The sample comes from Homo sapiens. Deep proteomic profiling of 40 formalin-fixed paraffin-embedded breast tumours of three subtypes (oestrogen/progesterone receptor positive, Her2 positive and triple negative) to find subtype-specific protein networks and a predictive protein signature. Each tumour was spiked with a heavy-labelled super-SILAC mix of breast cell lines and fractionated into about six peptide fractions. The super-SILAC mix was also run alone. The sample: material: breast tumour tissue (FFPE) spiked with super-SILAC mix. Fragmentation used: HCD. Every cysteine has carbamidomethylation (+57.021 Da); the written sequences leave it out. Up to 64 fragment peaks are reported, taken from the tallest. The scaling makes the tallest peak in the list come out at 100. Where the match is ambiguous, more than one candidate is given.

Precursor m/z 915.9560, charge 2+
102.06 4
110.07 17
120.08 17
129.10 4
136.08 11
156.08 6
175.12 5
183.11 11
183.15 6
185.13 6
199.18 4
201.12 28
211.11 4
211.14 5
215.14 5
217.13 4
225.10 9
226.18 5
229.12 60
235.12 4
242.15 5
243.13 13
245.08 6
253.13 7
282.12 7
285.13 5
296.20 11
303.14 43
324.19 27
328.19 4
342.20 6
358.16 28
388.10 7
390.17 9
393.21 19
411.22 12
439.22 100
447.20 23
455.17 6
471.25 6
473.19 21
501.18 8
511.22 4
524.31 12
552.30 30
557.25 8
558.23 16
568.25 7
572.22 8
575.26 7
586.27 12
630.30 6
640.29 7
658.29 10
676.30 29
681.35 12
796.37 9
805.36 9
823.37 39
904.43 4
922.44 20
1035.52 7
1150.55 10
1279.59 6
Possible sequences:
1) [Gln->pyro-Glu]-QVLDLEDLVFTQGSHF [99%]
Molecular formula: C84H123N19O27 | Monoisotopic mass: 1829.8836 Da | Precursor mass error: +7.6 ppm | Intensity explained: 82% | From protein: U5 small nuclear ribonucleoprotein 200 kDa helicase (SNRNP200, O75643) | Neutral mass: 1829.897 Da | Order not fixed by the main ion series: Q1-V2, H15-F16
Explained peaks: 102.06 is E immonium | 110.07 is H immonium | 120.08 is F immonium | 183.11 is a(2) | 201.12 is LD-CO internal | 211.11 is b(2) | 215.14 is LE-CO internal | 225.10 is SH internal | 229.12 is LD internal | 243.13 is LE internal | 245.08 is ED internal | 282.12 is GSH internal | 285.13 is y(2)-H2O | 296.20 is a(3) | 303.14 is y(2) | 324.19 is b(3) | 328.19 is VLD internal | 342.20 is LDL internal | 358.16 is DLE internal | 390.17 is y(3) | 411.22 is a(4) | 439.22 is b(4) | 447.20 is y(4) | 471.25 is LDLE internal | 473.19 is DLED internal | 524.31 is a(5) | 552.30 is b(5) | 557.25 is y(5)-H2O | 558.23 is y(5)-NH3 | 575.26 is y(5) | 658.29 is y(6)-H2O | 676.30 is y(6) | 681.35 is b(6) | 796.37 is b(7) | 805.36 is y(7)-H2O | 823.37 is y(7) | 904.43 is y(8)-H2O | 922.44 is y(8) | 1035.52 is y(9) | 1150.55 is y(10) | 1279.59 is y(11)